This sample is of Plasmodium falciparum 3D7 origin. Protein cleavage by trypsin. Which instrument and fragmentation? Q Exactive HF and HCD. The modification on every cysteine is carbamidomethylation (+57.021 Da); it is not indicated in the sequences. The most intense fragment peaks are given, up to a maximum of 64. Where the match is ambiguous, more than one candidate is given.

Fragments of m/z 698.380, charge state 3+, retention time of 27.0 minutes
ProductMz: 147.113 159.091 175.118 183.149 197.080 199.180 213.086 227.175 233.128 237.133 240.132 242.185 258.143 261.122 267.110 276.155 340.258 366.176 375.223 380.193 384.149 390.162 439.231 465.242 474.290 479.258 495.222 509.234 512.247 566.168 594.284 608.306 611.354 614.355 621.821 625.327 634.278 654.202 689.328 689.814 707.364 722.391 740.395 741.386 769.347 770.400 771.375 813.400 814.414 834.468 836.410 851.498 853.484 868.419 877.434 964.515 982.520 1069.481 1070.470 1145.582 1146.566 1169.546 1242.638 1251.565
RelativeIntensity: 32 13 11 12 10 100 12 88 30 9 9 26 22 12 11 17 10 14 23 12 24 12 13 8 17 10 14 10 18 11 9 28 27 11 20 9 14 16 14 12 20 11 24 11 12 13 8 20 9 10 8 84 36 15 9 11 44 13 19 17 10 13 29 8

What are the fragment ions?
147.113 [y1], 199.180 [a2], 213.086 [int PD], 227.175 [b2], 233.128 [int PY-CO], 237.133 [int HV], 242.185 [int IK], 258.143 [y2-H2O], 261.122 [int PY], 267.110 [int EH], 276.155 [y2], 340.258 [b3], 366.176 [int EHV], 375.223 [y3], 380.193 [int IEH], 384.149 [int PDGN], 465.242 [int EHVV], 474.290 [y4], 479.258 [int IEHV], 509.234 [int EIEH], 611.354 [y5], 621.821 [y10 2+], 722.391 [y6-H2O], 740.395 [y6], 769.347 [int PYEIEH], 813.400 [y14 2+], 834.468 [b8-NH3], 851.498 [b8], 853.484 [y7], 877.434 [y15 2+], 964.515 [y8-H2O], 982.520 [y8], 1145.582 [y9], 1242.638 [y10]

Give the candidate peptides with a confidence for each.
- LLIKPDGNPYEIEHVVEK | very strong, 99%

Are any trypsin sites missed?
No.

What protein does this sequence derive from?
Transcriptional coactivator ADA2 (PF3D7_1014600, Q8IJP9), residues 1653 to 1670 (shared; other genes: 1).

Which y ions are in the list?
y1, y2, y3, y4, y5, y6, y7, y8, y9, y10, y14 and y15.